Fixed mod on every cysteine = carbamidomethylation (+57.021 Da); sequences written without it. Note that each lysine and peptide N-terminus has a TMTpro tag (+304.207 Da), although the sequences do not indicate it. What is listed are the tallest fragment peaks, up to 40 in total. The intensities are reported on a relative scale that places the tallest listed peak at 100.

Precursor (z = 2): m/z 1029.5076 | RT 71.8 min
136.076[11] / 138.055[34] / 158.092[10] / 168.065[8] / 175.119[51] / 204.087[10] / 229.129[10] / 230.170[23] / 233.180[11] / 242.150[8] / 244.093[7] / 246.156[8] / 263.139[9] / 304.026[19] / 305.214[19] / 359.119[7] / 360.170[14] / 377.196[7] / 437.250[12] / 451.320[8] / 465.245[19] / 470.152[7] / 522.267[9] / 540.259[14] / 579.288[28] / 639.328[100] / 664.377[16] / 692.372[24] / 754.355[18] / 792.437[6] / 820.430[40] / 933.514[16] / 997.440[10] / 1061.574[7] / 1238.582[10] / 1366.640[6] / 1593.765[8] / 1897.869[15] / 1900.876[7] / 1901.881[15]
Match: CGGLQLQNEDVYMAR
Match probability: 99%
Modified residues: only the fixed ones
Chemical formula: C80[13C]7H141N23[15N]2O28S2
Share of listed intensity explained: 76%
Bonds covered: 13 of 14
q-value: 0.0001
Neutral mass: 2057.001 Da
Order not shown by the fragments: N8-E9
Fragment assignments:
  136.076 imm. Y
  158.092 y_1-NH3+
  175.119 y_1+
  229.129 y_2-NH3+
  242.150 int LQ
  244.093 int NE
  246.156 y_2+
  263.139 int VY
  305.214 intact tag
  359.119 int NED
  360.170 y_3-NH3+
  377.196 y_3+
  437.250 a_1+
  465.245 b_1+
  522.267 b_2+
  540.259 y_4+
  579.288 b_3+
  639.328 y_5+
  664.377 a_4+
  692.372 b_4+
  754.355 y_6+
  792.437 a_5+
  820.430 b_5+
  933.514 b_6+
  997.440 y_8+
  1061.574 b_7+
  1238.582 y_10+
  1366.640 y_11+
  1593.765 y_14+

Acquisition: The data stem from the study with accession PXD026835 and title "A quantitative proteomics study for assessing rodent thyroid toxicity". In terms of species, the sample is from Rattus norvegicus. enzyme=trypsin. Acquisition details: instrument Q Exactive HF, fragmentation HCD.